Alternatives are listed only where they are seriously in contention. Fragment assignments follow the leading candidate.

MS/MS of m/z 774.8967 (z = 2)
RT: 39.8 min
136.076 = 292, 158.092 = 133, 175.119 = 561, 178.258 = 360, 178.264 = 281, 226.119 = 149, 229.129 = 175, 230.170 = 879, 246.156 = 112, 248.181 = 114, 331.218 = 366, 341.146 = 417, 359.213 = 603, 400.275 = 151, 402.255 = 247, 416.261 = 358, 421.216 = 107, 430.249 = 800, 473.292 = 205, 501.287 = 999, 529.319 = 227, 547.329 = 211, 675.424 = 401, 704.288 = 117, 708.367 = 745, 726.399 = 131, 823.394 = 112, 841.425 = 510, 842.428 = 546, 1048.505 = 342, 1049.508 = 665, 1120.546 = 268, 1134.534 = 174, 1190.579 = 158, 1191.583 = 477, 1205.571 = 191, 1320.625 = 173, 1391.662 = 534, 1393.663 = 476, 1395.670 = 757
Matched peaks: 175.12 -> y1+ | 246.16 -> y2+ | 416.26 -> y4+ | 708.37 -> y6+ | 823.39 -> y7+ | 1048.51 -> y9+ | 1190.58 -> y11+ | 359.21 -> b1+ | 430.25 -> b2+ | 501.29 -> b3+ | 726.40 -> b5+ | 841.43 -> b6+ | 158.09 -> y1-NH3+ | 229.13 -> y2-NH3+ | 331.22 -> a1+ | 402.26 -> a2+ | 473.29 -> a3+ | 226.12 -> int. PQ | 341.15 -> int. PQD | 704.29 -> int. PQDYEA | 136.08 -> immonium Y | 230.17 -> whole tag | 842.43 -> b6+ M+1
Sequence: [+229.1629]-EAAPQDYEAVAR, 0.99
Modified residues: a TMT 6/10/11-plex tag on the N-terminus; Elemental formula: C64[13C]4H106N17[15N]O23; Monoisotopic mass: 1547.7783 Da; Precursor mass error: +0.4 ppm; Intensity explained: 62%; Cleavages seen: 8 of 11; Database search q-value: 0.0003; Precursor neutral mass: 1547.779 Da; Order not fixed by the main ion series: P4-Q5, Y7-E8, A9-V10

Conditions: Organism: Cricetulus griseus. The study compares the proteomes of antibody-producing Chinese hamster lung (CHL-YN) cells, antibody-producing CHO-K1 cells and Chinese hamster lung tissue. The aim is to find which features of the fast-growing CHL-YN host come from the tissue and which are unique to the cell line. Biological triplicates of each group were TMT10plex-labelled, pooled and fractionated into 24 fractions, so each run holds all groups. Sample conditions: tmt channels: CHO-K1-IgG cells, CHL-YN-IgG cells, lung tissue (triplicates); fraction: 23. Proteolytic enzyme: trypsin. Precursors were fragmented using HCD; instrument: Orbitrap Fusion Lumos.